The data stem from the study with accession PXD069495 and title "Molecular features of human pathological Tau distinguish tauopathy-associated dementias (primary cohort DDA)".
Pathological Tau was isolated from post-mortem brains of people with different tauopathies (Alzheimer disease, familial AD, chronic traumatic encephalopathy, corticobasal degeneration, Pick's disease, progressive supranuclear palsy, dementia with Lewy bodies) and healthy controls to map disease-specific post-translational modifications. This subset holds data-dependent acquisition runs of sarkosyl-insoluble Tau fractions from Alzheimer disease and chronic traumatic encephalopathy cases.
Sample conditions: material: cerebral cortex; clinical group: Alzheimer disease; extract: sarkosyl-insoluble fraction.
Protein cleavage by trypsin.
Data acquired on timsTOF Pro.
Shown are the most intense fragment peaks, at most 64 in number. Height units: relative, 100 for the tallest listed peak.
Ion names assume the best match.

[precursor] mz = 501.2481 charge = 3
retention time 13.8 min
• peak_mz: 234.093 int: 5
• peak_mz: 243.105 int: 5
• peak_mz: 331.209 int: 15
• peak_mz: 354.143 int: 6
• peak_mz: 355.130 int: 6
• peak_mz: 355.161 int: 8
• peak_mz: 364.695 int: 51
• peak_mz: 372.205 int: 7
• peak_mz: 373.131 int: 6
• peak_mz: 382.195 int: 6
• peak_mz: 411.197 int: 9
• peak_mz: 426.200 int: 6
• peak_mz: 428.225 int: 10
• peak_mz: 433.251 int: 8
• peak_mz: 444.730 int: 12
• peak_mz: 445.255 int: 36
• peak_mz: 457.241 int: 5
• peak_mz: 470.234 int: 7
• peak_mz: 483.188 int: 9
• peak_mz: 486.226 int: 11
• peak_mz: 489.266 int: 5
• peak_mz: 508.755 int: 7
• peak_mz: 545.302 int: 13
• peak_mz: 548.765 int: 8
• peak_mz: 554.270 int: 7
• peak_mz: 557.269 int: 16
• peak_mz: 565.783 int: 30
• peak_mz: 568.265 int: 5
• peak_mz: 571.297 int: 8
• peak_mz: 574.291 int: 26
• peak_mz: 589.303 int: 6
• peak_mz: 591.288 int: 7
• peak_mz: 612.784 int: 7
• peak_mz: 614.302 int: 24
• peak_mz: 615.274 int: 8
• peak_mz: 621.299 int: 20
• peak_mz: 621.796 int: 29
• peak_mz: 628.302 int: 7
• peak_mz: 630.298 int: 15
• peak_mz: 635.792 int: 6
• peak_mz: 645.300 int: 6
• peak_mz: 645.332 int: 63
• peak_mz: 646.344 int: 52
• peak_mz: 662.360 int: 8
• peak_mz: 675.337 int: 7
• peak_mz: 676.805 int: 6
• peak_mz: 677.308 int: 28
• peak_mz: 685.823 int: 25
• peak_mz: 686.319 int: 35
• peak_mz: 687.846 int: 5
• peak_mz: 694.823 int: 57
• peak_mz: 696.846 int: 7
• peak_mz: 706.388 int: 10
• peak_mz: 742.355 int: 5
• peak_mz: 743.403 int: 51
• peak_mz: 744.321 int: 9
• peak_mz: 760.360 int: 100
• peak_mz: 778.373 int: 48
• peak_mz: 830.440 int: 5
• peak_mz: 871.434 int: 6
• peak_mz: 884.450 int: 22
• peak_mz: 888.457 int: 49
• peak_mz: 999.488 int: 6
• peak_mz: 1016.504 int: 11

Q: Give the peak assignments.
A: 331.209 (y3 +VGR), 445.255 (y4 +N), 574.291 (y5 +E), 645.332 (y6 +A), 760.360 (y7 +D), 888.457 (y8 +K), 444.730 (y8++), 1016.504 (y9 +Q), 508.755 (y9++), 565.783 (y10++ +N), 630.298 (y11++ +E), 694.823 (y12++ +E), 486.226 (b4), 635.792 (b11++), 428.225 (y4-NH3), 557.269 (y5-NH3), 628.302 (y6-NH3), 742.355 (y7-H2O), 871.434 (y8-NH3), 999.488 (y9-NH3), 621.299 (y11-H2O++), 621.796 (y11-NH3++), 685.823 (y12-H2O++), 686.319 (y12-NH3++)

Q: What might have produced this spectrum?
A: IEENQKDAENVGR
Reliability: firm

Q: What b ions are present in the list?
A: b4 and b11.

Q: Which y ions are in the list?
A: y3, y4, y5, y6, y7, y8, y9, y10, y11 and y12.

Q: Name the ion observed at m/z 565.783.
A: m/z 565.783 corresponds to y10++, i.e. the last 10 residues (NQKDAENVGR), charge 2+.

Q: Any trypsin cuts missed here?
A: The peptide has 1, after K6.